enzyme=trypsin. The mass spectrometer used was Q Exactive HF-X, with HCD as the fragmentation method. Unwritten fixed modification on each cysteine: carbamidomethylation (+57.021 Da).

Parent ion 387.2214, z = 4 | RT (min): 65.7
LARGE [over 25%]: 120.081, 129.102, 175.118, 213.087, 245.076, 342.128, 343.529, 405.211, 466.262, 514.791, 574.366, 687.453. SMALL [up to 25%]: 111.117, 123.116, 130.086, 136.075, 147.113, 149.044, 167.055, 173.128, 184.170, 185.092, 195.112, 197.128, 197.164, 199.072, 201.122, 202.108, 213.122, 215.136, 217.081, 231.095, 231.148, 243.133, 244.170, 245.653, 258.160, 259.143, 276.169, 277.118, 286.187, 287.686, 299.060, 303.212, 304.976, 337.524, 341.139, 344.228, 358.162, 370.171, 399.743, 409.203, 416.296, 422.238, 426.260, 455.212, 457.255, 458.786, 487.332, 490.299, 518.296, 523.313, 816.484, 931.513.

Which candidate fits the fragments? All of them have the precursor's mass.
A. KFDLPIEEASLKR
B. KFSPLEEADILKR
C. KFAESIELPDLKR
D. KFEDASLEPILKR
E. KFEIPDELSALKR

The answer is KFEIPDELSALKR, option E. How many b and y ions does each candidate match? 7 for A, 4 for B, 4 for C, 5 for D and 17 for E.

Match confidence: high, 99%
Peak annotations:
y1: 175.118
y2: 303.212
y3: 416.296
y4: 487.332
y4^2: 244.170
y5: 574.366
y5^2: 287.686
y6: 687.453
y6^2: 344.228
y7: 816.484
y8: 931.513
y8^2: 466.262
y9^2: 514.791
y9^3: 343.529
b2: 276.169
b3: 405.211
b4: 518.296
y2-NH3: 286.187
y7-H2O^2: 399.743
y8-H2O^2: 457.255
b2-H2O: 258.160
b2-NH3: 259.143
a4: 490.299
internal LS-CO: 173.128
internal PD-CO: 185.092
internal LS: 201.122
internal PD: 213.087
internal EI-CO: 215.136
internal DE-CO: 217.081
internal EI: 243.133
internal DE: 245.076
internal FE: 277.118
internal PDE: 342.128
internal DEL: 358.162
internal EIPD: 455.212
F immonium: 120.081